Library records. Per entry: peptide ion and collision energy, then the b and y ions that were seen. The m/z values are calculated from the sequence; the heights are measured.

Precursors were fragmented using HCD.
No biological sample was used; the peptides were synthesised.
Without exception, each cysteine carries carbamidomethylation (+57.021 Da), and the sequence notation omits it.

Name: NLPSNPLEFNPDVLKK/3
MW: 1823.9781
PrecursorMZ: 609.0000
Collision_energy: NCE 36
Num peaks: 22
147.113 20 y(1)
228.134 44 b(2)
275.208 32 y(2)
325.187 16 b(3)
350.224 15 y(6)²⁺
388.292 31 y(3)
412.219 4 b(4)
487.360 31 y(4)
526.262 5 b(5)
602.387 10 y(5)
650.369 36 y(11)²⁺
699.440 100 y(6)
707.390 15 y(12)²⁺
750.906 3 y(13)²⁺
799.433 12 y(14)²⁺
813.483 35 y(7)
960.551 69 y(8)
1089.594 58 y(9)
1202.678 18 y(10)
1299.731 67 y(11)
1413.774 4 y(12)
1500.806 3 y(13)

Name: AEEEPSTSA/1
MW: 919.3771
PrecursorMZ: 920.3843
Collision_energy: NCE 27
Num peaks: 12
201.087 6 b(2)
278.135 4 y(3)
330.130 5 b(3)
365.167 2 y(4)
459.172 8 b(4)
462.219 100 y(5)
556.225 2 b(5)
591.262 6 y(6)
643.257 4 b(6)
720.305 2 y(7)
744.305 11 b(7)
831.337 8 b(8)

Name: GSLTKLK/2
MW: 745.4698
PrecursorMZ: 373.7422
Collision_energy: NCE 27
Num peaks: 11
145.061 21 b(2)
147.113 45 y(1)
258.145 8 b(3)
260.197 27 y(2)
301.715 23 y(5)²⁺
345.231 29 y(6)²⁺
359.193 9 b(4)
388.292 17 y(3)
489.340 100 y(4)
600.372 9 b(6)
602.424 50 y(5)

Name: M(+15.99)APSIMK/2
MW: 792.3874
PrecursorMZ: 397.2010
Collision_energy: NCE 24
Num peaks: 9
147.113 15 y(1)
219.080 27 b(2)
278.153 11 y(2)
288.165 30 y(5)²⁺
391.237 4 y(3)
478.269 9 y(4)
516.249 2 b(5)
575.322 100 y(5)
646.359 11 y(6)

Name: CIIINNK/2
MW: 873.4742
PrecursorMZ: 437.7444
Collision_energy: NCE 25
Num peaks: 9
147.113 6 y(1)
261.156 6 y(2)
274.122 39 b(2)
375.199 19 y(3)
387.206 9 b(3)
488.283 33 y(4)
601.367 100 y(5)
614.333 2 b(5)
714.451 8 y(6)

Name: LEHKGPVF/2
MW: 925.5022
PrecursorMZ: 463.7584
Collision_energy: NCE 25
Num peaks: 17
166.086 25 y(1)
243.134 23 b(2)
265.155 3 y(2)
331.685 4 b(6)²⁺
342.695 67 y(6)²⁺
362.207 1 y(3)
380.193 9 b(3)
381.219 100 b(7)²⁺
407.216 19 y(7)²⁺
419.229 4 y(4)
508.288 6 b(4)
547.324 13 y(5)
565.309 4 b(5)
662.362 2 b(6)
684.383 59 y(6)
761.430 19 b(7)
813.425 12 y(7)

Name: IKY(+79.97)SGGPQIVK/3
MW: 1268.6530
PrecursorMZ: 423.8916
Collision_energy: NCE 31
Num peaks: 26
147.113 100 y(1)
242.186 7 b(2)
246.181 62 y(2)
286.628 3 b(4)²⁺
292.692 78 y(5)²⁺
315.138 4 b(5)²⁺
321.203 8 y(6)²⁺
343.649 6 b(6)²⁺
359.265 40 y(3)
392.175 10 b(7)²⁺
456.205 29 b(8)²⁺
485.216 16 b(3)
487.324 36 y(4)
512.747 2 b(9)²⁺
572.248 5 b(4)
578.792 41 y(10)²⁺
584.377 50 y(5)
629.269 12 b(5)
641.398 14 y(6)
686.291 77 b(6)
698.420 15 y(7)
783.344 4 b(7)
785.452 6 y(8)
911.402 38 b(8)
1024.486 4 b(9)
1028.481 4 y(9)